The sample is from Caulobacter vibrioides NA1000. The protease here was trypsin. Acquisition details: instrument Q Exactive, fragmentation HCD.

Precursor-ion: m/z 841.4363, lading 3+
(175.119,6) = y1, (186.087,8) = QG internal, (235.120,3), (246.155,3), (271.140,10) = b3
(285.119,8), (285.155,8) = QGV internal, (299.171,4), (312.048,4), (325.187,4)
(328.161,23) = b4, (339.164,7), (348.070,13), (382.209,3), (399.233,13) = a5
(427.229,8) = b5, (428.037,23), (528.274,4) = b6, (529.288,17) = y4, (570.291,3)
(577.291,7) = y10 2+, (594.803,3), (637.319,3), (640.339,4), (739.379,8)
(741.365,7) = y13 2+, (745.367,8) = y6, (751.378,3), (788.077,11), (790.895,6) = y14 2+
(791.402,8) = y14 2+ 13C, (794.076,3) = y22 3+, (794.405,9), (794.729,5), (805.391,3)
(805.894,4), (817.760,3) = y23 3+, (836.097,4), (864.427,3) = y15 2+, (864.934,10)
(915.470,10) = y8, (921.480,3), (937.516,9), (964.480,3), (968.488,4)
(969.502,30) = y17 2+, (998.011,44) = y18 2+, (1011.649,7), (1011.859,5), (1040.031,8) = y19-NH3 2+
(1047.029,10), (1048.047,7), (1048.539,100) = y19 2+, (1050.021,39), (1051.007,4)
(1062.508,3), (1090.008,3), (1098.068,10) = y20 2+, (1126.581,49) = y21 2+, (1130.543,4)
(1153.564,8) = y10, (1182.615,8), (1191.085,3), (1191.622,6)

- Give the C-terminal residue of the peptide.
  R (arginine).

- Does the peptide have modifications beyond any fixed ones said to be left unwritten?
  No, there is none to report.

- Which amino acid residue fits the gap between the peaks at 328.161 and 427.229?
  With a residue mass of 99.068, valine (V) matches the gap of 99.068.

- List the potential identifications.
  AAQGVTGPLFVGRDTHGLSEPAWR
Certainty: 0.99